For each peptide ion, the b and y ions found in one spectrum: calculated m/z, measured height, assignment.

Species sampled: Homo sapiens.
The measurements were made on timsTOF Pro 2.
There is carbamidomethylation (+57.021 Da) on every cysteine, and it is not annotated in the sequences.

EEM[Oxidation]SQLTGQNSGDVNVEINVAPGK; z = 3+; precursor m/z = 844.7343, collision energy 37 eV
301.187 69 y3
372.224 77 y4
414.235 48 y8^2+
463.769 54 y9^2+
471.293 47 y5
520.790 26 y10^2+
570.325 100 y11^2+
585.336 23 y6
621.218 31 b5
698.420 42 y7
699.865 64 y14^2+
734.303 81 b6
756.886 51 y15^2+
820.916 6 y16^2+
827.462 94 y8
835.350 26 b7
849.426 64 y17^2+
892.372 6 b8
899.950 69 y18^2+
926.531 31 y9
956.492 41 y19^2+
1020.430 14 b9
1040.573 77 y10
1064.037 21 y21^2+
1134.473 30 b10
1137.555 26 y22^2+
1139.642 45 y11
1221.505 28 b11
1254.669 14 y12
1278.527 23 b12
1311.690 14 y13
1393.554 12 b13
1398.722 35 y14
1492.622 34 b14
1512.765 23 y15

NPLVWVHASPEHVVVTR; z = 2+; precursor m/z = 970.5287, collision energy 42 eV
325.187 86 b3
424.255 100 b4
709.403 100 b6
846.462 63 b7
936.526 63 y8
1023.558 34 y9
1231.654 83 y11

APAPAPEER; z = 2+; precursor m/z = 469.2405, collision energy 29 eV
304.162 4 y2
337.187 10 b4
408.224 8 b5
433.204 12 y3
505.277 11 b6
530.257 60 y4
601.294 37 y5
634.320 7 b7
698.347 100 y6
763.362 2 b8
769.384 30 y7
866.437 9 y8

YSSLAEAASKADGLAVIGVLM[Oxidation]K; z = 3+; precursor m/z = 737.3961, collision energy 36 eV
294.148 84 y2
338.135 57 b3
451.219 21 b4
522.256 81 b5
563.322 56 y5
665.892 75 y13^2+
676.406 84 y6
709.408 80 y14^2+
722.336 31 b7
775.475 23 y7
780.445 100 y16^2+
793.373 30 b8
844.966 56 y17^2+
846.512 51 y8
880.485 32 y18^2+
980.543 45 y20^2+
1024.059 29 y21^2+
1131.644 52 y11
1194.564 26 b12
1202.681 49 y12
1251.585 15 b13
1417.808 55 y14

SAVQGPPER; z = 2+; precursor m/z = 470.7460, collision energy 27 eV
304.162 31 y2
386.203 18 b4
401.214 31 y3
443.225 36 b5
498.267 77 y4
555.289 83 y5
637.330 25 b7
683.347 100 y6
766.373 16 b8
782.416 29 y7
853.453 47 y8

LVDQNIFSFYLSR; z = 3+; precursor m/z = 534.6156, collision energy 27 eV
375.235 31 y3
456.245 8 b4
538.298 100 y4
570.288 30 b5
683.372 27 b6
685.367 23 y5
772.399 46 y6
830.441 11 b7
917.473 28 b8
919.467 24 y7
1032.551 16 y8

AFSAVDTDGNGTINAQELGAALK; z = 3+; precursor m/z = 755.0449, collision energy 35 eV
219.113 27 b2
306.145 17 b3
331.234 26 y3
377.182 9 b4
402.271 38 y4
415.243 13 y8^2+
450.761 27 y9^2+
459.293 85 y5
476.250 25 b5
507.783 25 y10^2+
564.325 23 y11^2+
572.377 29 y6
591.277 17 b6
614.848 42 y12^2+
692.325 26 b7
700.381 23 y14^2+
701.419 79 y7
728.891 30 y15^2+
786.405 22 y16^2+
807.352 12 b8
829.478 100 y8
836.929 30 y17^2+
864.373 3 b9
894.442 24 y18^2+
900.515 66 y9
943.976 16 y19^2+
978.416 16 b10
979.495 20 y20^2+
1014.558 68 y10
1023.011 23 y21^2+
1035.438 12 b11
1127.642 27 y11
1136.485 20 b12
1228.690 3 y12
1249.570 9 b13
1285.711 11 y13
1363.612 17 b14
1434.650 9 b15

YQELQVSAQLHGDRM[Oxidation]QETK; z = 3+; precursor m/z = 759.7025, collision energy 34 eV
292.129 100 b2
421.172 87 b3
534.256 45 b4
679.828 53 y11^2+
758.862 36 y13^2+
761.383 18 b6
808.396 38 y14^2+
808.398 61 y6
872.426 35 y15^2+
928.968 39 y16^2+
980.447 21 y8
993.489 77 y17^2+
1015.473 21 b17^2+
1057.518 19 y18^2+
1117.505 27 y9
1230.590 13 y10

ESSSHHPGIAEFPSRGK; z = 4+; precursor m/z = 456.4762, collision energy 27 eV
204.134 7 y2
272.664 5 y5^2+
346.198 10 y6^2+
360.235 4 y3
410.173 7 b8^2+
446.238 7 y8^2+
447.267 10 y4
466.715 7 b9^2+
502.233 8 b10^2+
528.205 8 b5
531.291 5 y10^2+
544.320 100 y5
566.755 3 b11^2+
579.817 15 y11^2+
648.346 7 y12^2+
665.264 5 b6
691.389 25 y6
760.392 6 y14^2+
819.338 4 b8
820.431 9 y7
891.468 3 y8
932.422 5 b9
1003.459 5 b10
1004.552 3 y9
1061.574 3 y10
1132.502 4 b11
1158.627 5 y11

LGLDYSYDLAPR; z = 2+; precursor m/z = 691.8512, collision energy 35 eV
343.209 62 y3
399.224 91 b4
456.293 67 y4
571.320 74 y5
734.383 100 y6
821.415 63 y7
984.479 97 y8
1099.505 60 y9
1269.611 37 y11

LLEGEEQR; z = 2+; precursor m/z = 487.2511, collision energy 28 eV
303.178 4 y2
356.218 6 b3
432.220 7 y3
542.282 4 b5
561.263 11 y4
618.284 56 y5
671.325 6 b6
747.327 100 y6
860.411 29 y7

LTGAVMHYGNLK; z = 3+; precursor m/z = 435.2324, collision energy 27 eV
260.197 13 y2
366.195 17 y6^2+
374.240 14 y3
431.261 40 y4
431.716 15 y7^2+
442.266 17 b5
481.250 36 y8^2+
516.768 12 y9^2+
522.750 26 b10^2+
545.279 30 y10^2+
573.307 9 b6
579.292 24 b11^2+
594.325 79 y5
595.803 15 y11^2+
710.365 10 b7
731.383 100 y6
862.424 87 y7
873.429 11 b8
930.450 11 b9
961.492 20 y8
1032.530 13 y9
1044.493 4 b10
1089.551 7 y10